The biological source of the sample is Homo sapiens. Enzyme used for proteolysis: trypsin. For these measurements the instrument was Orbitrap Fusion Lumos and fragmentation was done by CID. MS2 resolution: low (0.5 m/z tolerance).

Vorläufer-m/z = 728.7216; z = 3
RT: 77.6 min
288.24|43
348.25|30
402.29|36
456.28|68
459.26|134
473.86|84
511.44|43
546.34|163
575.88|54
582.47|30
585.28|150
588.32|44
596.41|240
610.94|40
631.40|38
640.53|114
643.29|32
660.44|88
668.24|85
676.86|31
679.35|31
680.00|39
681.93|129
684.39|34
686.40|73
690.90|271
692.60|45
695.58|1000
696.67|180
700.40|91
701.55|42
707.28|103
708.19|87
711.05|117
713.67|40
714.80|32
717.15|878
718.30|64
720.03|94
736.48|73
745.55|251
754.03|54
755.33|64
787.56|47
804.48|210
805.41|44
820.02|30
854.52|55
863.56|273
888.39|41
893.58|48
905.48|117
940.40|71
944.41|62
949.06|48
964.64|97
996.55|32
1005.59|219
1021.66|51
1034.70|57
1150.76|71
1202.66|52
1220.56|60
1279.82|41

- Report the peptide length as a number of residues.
  20 amino acid residues.

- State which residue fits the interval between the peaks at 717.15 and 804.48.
  Between the peaks lies a gap of 87.33, matching serine (S), for which the residue mass is 87.03.

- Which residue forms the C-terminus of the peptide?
  Arginine, symbol R.

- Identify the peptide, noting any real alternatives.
    [+229.1629]-GPIVVPTAGEETSGNSGNLR: 0.99

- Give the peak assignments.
  288.24,y2
402.29,y3
459.26,y4
546.34,y5
575.88,b10(2+)
582.47,y11(2+)
596.41,b4
610.94,y12(2+)
631.40,b11-H2O(2+)
640.53,b11(2+)
660.44,y6
681.93,b12-H2O(2+)
690.90,b12(2+)
695.58,b5
696.67,b5+i
700.40,y7-NH3
701.55,y7-NH3+i
717.15,y7
718.30,y7+i
745.55,y15(2+)
754.03,b14-H2O(2+)
804.48,y8
805.41,y8+i
820.02,b15(2+)
854.52,b16-H2O(2+)
863.56,b16(2+)
893.58,b7
905.48,y9
949.06,b18(2+)
964.64,b8
996.55,b19-H2O(2+)
1005.59,b19(2+)
1021.66,b9
1150.76,b10
1220.56,y12
1279.82,b11

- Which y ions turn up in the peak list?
  y2, y3, y4, y5, y6, y7, y8, y9, y11, y12 and y15.